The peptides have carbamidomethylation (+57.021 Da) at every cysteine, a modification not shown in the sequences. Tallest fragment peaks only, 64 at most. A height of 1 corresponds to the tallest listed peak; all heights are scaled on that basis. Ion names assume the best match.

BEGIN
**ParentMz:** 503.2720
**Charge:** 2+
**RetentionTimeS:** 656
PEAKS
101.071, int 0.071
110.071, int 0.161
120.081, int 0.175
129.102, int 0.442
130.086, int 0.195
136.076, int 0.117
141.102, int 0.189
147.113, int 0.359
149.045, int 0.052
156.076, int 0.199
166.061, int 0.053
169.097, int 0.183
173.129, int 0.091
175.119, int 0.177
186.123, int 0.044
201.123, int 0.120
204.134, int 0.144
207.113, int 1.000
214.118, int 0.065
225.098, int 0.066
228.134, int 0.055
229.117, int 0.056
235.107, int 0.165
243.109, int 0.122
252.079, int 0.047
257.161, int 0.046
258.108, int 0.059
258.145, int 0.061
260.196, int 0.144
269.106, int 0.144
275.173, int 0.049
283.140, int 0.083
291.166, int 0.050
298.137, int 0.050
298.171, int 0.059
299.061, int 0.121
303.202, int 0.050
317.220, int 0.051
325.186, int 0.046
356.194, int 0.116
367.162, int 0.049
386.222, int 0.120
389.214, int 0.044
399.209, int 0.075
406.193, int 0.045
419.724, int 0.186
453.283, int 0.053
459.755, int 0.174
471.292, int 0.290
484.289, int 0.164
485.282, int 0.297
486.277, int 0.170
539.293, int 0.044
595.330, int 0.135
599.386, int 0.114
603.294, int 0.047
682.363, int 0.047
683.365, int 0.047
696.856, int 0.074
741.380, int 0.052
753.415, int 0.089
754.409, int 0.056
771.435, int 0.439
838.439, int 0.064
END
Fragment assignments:
y1+ +K 147.113
y2+ +L 260.196
y3+ +G 317.220
y5+ +PG 471.292
y6+ +K 599.386
y8+ +GD 771.435
y8++ 386.222
y9++ +F 459.755
b2+ +SF 235.107
y1-H2O+ 129.102
y1-NH3+ 130.086
y8-NH3+ 754.409
a2+ 207.113
internal GGL 228.134
internal PGGL 325.186
imm(F) 120.081
ID: SFGDKPGGLK (confident)
Modifications: none
Chemical formula: C45H72N12O14
Monoisotopic mass: 1004.5291 Da
Bonds covered: 7 of 9
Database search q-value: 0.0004
Cleavage: one end was not made by the enzyme
Residues the ladder does not order: G3-D4, P6-G7

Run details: The sample under study is from Arabidopsis thaliana. Proteins were cut into peptides with trypsin. Instrument and fragmentation method: LTQ, HCD.